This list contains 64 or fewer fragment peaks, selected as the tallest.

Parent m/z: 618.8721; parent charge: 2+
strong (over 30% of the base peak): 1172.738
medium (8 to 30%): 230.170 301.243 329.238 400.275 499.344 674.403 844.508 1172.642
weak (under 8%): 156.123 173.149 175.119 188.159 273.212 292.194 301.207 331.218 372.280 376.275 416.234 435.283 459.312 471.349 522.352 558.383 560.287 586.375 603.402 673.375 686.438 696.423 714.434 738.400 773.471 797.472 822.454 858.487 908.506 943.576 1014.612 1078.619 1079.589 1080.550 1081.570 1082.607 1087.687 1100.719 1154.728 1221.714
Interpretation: [TMT6plex]-VAVSQM[Oxidation]K[TMT6plex]
Confidence: 0.99
Lower-ranked matches: nothing close
Molecular formula: C48[13C]8H99N11[15N]2O15S
Monoisotopic mass: 1235.7313 Da
Matched intensity: 43%
Bond coverage: 6 of 6
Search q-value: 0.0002
Residues whose order the peaks leave open: none
Matched peaks: y1 = 376.28 | y4 = 738.40 | y6 = 908.51 | b1 = 329.24 | b2 = 400.28 | b3 = 499.34 | b4 = 586.38 | b5 = 714.43 | y2-CH4SO = 459.31 | y4-CH4SO = 674.40 | y5-CH4SO = 773.47 | y6-CH4SO = 844.51 | b5-H2O = 696.42 | b6-CH4SO = 797.47 | a1 = 301.24 | a2 = 372.28 | a3 = 471.35 | a4 = 558.38 | a5 = 686.44 | intact tag = 230.17

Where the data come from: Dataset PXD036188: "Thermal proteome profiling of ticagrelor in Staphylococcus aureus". Species: Staphylococcus aureus. Digestion protease: trypsin. Spectra from Q Exactive.